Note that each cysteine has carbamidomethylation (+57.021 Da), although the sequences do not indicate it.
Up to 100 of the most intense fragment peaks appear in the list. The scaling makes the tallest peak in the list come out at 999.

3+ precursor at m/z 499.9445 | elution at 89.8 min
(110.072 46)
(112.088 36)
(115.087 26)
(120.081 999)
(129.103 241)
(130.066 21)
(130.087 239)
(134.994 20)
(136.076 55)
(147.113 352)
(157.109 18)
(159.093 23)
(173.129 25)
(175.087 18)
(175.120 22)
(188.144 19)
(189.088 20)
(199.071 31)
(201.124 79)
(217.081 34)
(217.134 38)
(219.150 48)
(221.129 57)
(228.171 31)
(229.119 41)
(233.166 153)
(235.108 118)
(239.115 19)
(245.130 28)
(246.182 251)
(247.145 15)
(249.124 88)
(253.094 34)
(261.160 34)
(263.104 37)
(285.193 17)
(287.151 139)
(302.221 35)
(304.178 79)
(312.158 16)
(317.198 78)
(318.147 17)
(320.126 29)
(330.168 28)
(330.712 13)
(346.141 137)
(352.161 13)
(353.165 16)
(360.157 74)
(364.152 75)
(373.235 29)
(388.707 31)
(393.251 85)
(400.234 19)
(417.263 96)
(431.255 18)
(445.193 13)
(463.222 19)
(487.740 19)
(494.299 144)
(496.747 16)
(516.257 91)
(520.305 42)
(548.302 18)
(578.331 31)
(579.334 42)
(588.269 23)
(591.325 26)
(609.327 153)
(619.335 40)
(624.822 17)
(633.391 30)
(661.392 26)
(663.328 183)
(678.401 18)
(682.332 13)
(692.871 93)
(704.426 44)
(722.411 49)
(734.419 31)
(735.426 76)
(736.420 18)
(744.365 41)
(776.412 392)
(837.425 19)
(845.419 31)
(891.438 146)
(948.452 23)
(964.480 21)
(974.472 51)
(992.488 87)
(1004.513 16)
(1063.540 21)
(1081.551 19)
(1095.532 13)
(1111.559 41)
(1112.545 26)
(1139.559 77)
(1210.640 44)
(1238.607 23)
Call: LFRPFDIDTFVK [0.99]
Theoretical neutral mass: 1496.8028 Da
Bond coverage: 9 of 11
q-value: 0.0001
Protein match: Pyruvate:ferredoxin (Flavodoxin) oxidoreductase (nifJ, Q1Q552)
Measured neutral mass: 1496.812 Da
Order not fixed by the main ion series: P4-D6
Fragment ions:
147.113  y1
246.182  y2
393.251  y3
494.299  y4
609.327  y5
722.411  y6
1081.551  y9
619.335  y10 2+
692.871  y11 2+
261.160  b2
417.263  b3
776.412  b6
388.707  b6 2+
129.103  y1-H2O
130.087  y1-NH3
228.171  y2-H2O
1063.540  y9-H2O
400.234  b3-NH3
233.166  a2
189.088  internal DT-CO
199.071  internal DT-H2O
201.124  internal DI-CO
217.081  internal DT
217.134  internal PF-CO
219.150  internal FV-CO
221.129  internal TF-CO
229.119  internal DI
235.108  internal FD-CO
245.130  internal PF
247.145  internal FV
249.124  internal TF
263.104  internal FD
304.178  internal FR
312.158  internal IDT-H2O
330.168  internal IDT
346.141  internal DTF-H2O
360.157  internal PFD
364.152  internal DTF
445.193  internal DIDT
463.222  internal DTFV
516.257  internal RPFD
548.302  internal FRPF
588.269  internal PFDID
112.088  immonium R-NH3
120.081  immonium F

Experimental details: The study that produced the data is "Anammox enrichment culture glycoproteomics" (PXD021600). The study's record names Candidatus Kuenenia stuttgartensis and Candidatus Brocadia sapporoensis. Conditions of this sample: material: enrichment culture biomass. The peptides result from digestion with trypsin. MS instrument: Q Exactive | fragmentation: HCD.